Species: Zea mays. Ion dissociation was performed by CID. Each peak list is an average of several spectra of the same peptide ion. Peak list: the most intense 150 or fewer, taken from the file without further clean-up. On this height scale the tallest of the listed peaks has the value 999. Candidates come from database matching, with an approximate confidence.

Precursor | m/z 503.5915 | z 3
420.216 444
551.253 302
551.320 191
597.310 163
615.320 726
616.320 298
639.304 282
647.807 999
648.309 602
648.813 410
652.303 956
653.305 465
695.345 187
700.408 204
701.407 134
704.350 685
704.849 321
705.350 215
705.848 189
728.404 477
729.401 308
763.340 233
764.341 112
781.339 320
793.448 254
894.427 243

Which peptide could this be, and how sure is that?
TLRPM[Oxidation]LETMSWK
Confidence in the match: 99%

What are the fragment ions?
647.807: y10²⁺, 652.303: y5, 615.320: b5, 704.350: y11²⁺, 648.309: y10²⁺ M+1, 728.404: b6, 653.305: y5 M+1, 420.216: y3, 648.813: y10²⁺ M+2, 704.849: y11²⁺ M+1, 781.339: y6, 729.401: b6 M+1, 551.253: y4, 616.320: b5 M+1, 639.304: y10-NH3²⁺, 793.448: b7-CH4SO, 894.427: y7, 763.340: y6-H2O, 705.350: y11²⁺ M+2, 700.408: a6, 551.320: b5-CH4SO, 705.848: y11²⁺ M+3, 695.345: y11-H2O²⁺, 597.310: b5-H2O, 701.407: a6 M+1, 764.341: y6-H2O M+1

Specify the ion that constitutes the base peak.
The signal at m/z 647.807 corresponds to y10²⁺, namely the last 10 residues (RPMLETMSWK), charge 2+.

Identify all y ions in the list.
y3, y4, y5, y6, y7, y10 and y11.

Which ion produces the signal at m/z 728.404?
The peak at m/z 728.404 comes from b6, that is, the first 6 residues (TLRPML), charge 1+.